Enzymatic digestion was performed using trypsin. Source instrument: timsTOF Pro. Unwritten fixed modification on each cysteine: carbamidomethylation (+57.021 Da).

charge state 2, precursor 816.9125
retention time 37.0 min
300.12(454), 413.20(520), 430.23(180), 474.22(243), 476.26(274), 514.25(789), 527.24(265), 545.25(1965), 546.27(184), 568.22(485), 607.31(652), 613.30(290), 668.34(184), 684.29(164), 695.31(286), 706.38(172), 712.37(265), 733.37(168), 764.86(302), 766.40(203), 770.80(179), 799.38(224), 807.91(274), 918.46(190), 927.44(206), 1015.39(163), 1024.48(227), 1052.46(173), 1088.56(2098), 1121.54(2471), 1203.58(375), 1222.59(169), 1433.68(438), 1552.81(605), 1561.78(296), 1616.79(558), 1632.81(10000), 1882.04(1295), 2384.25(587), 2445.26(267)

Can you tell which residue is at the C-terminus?
K, lysine.

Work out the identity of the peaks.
{"y5": 607.31, "y6": 706.38, "y10": 1088.56, "y11": 1203.58, "y13": 1433.68, "y14": 1561.78, "b4": 430.23, "b5": 545.25, "b9": 927.44, "b4-NH3": 413.20, "b5-H2O": 527.24, "precursor-H2O 2+": 807.91, "precursor": 1632.81, "internal-KETD": 474.22, "internal-PDVAVM": 613.30}

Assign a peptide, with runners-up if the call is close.
AKETDPDVAVMVTEK [99%]

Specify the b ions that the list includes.
b4, b5 and b9.